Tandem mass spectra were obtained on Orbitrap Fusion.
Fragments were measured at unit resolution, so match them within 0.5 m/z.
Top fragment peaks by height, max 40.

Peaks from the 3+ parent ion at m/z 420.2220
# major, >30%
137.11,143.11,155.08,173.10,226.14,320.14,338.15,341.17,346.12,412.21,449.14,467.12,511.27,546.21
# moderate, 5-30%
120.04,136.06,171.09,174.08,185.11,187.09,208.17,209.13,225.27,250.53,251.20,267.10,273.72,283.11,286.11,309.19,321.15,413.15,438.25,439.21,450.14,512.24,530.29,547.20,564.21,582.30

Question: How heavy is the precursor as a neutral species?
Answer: (m/z − 1.00728) × 3 = 1257.644 Da.

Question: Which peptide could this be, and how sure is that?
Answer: EAHEPLAVADAK[+8.0142] (secure)

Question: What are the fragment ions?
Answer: [(226.14, "y2"), (137.11, "y1-H2O"), (155.08, "y1"), (412.21, "y4"), (449.14, "b4-H2O"), (320.14, "b3-H2O"), (338.15, "b3"), (546.21, "b5-H2O"), (173.10, "a2"), (511.27, "y5"), (341.17, "y3"), (467.12, "b4"), (582.30, "y6"), (171.09, "y3²⁺"), (208.17, "y2-H2O"), (564.21, "b5"), (530.29, "y10²⁺"), (450.14, "b4-H2O isotope"), (547.20, "b5-H2O isotope"), (413.15, "y4 isotope"), (439.21, "a4"), (512.24, "y5 isotope")]

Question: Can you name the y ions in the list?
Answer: y1, y2, y3, y4, y5, y6 and y10.

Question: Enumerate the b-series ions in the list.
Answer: b3, b4 and b5.